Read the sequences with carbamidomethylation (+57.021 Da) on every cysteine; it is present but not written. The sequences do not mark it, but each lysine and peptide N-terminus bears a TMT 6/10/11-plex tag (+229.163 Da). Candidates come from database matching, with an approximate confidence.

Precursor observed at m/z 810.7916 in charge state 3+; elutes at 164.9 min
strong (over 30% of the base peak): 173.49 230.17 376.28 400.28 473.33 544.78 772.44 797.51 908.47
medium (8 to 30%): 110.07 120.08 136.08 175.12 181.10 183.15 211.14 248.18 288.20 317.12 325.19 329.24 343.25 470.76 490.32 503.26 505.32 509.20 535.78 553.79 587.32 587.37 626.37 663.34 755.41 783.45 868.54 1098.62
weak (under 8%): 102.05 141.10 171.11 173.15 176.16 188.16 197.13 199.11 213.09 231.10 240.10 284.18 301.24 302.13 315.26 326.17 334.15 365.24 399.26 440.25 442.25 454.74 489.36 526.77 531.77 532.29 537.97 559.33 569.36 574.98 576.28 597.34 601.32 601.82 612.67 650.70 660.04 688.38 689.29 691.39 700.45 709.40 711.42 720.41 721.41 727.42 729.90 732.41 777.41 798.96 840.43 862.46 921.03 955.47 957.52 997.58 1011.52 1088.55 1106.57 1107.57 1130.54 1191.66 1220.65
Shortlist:
* VAPEEH[+15.9949]PTLLTEAPLNPK - 90%
Mods: oxidation on H6 | Formula: C104[13C]8H182N24[15N]2O33 | Precursor error: -1.7 ppm | Intensity explained: 59% | Cleavages seen: 15 of 17 | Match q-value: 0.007 | Precursor neutral mass: 2429.353 Da
Explained peaks:
imm. E 102.05
imm. H 110.07
int PT-CO 171.11
int PT-H2O 181.10
int PL-CO 183.15
int PT 199.11
int PL 211.14
int TE-H2O 213.09
tag ion 230.17
int TE 231.10
a1 301.24
int TEA 302.13
int PLN 325.19
b1 329.24
y1 376.28
y5++ 399.26
b2 400.28
b6++ 454.74
y2 473.33
b7++ 503.26
int PEEH[+15.9949] 509.20
b8-H2O++ 544.78
b8++ 553.79
y3-H2O 569.36
y3 587.37
b9-H2O++ 601.32
b9-H2O++ isotope 601.82
b4 626.37
y4 700.45
a5 727.42
b5 755.41
y5 797.51
y6 868.54
b6 908.47
y7 997.58
b8-H2O 1088.55
y8 1098.62
b8 1106.57
b8 isotope 1107.57

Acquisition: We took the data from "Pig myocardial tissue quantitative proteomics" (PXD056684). Species of origin: Sus scrofa domesticus. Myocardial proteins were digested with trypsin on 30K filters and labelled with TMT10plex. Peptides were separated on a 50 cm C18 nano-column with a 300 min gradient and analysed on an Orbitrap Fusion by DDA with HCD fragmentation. Conditions of this sample: strain: Large White; material: myocardial tissue. The digesting enzyme was trypsin. Note that the data were acquired on Orbitrap Fusion with HCD fragmentation.